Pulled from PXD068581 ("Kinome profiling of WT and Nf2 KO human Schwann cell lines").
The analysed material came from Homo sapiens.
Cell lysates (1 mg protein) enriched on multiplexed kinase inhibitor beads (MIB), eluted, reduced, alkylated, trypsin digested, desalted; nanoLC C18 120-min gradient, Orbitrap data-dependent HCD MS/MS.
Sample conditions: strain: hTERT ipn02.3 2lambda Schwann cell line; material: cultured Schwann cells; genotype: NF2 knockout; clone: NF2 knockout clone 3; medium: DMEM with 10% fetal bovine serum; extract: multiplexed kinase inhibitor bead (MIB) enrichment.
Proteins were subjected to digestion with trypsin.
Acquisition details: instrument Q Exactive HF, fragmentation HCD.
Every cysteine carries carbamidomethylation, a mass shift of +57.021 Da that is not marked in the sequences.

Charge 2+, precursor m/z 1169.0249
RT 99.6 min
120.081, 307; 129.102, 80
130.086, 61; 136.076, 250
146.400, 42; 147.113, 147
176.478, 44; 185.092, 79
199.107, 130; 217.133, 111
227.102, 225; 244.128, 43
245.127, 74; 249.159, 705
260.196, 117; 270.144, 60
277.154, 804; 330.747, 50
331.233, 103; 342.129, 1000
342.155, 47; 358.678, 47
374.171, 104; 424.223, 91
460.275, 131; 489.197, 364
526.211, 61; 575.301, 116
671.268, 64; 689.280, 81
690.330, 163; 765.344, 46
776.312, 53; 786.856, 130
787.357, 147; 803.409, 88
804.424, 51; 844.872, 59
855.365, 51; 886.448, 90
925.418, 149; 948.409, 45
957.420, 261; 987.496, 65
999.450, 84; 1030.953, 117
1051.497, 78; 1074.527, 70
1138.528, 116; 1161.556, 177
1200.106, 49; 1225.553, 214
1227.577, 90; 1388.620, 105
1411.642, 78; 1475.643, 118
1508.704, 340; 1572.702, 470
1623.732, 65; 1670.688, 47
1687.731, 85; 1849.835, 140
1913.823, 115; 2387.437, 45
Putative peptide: YLFPEDPSYSSTM[Oxidation]IDDEALK (high)
Precursor mass error: -2.3 ppm
Bond coverage: 16 of 19
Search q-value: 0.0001
Source protein: 5'-AMP-activated protein kinase catalytic subunit alpha-1 (PRKAA1, Q13131)
Position in protein: 286-305
Species: Homo sapiens
Precursor neutral mass: 2336.035 Da
What each peak is:
- immonium F, 120.081
- y1-H2O, 129.102
- y1-NH3, 130.086
- immonium Y, 136.076
- y1, 147.113
- internal PS, 185.092
- internal PE-CO, 199.107
- internal FP-CO, 217.133
- internal PE, 227.102
- internal FP, 245.127
- a2, 249.159
- y2, 260.196
- b2, 277.154
- y3, 331.233
- internal PED, 342.129
- internal FPE, 374.171
- b3, 424.223
- y4, 460.275
- internal FPED, 489.197
- internal PEDPS, 526.211
- y5, 575.301
- internal PEDPSY, 689.280
- y6, 690.330
- b6, 765.344
- y14^2+, 786.856
- y14^2+ 13C, 787.357
- y7, 803.409
- y8-CH4SO, 886.448
- y17-CH4SO^2+, 925.418
- y17-H2O^2+, 948.409
- y17^2+, 957.420
- y9-CH4SO, 987.496
- y18^2+, 1030.953
- y9, 1051.497
- y10-CH4SO, 1074.527
- y10, 1138.528
- y11-CH4SO, 1161.556
- y11, 1225.553
- y12, 1388.620
- y13, 1475.643
- y14-CH4SO, 1508.704
- y14, 1572.702
- y15-CH4SO, 1623.732
- y15-NH3, 1670.688
- y15, 1687.731
- y17-CH4SO, 1849.835
- y17, 1913.823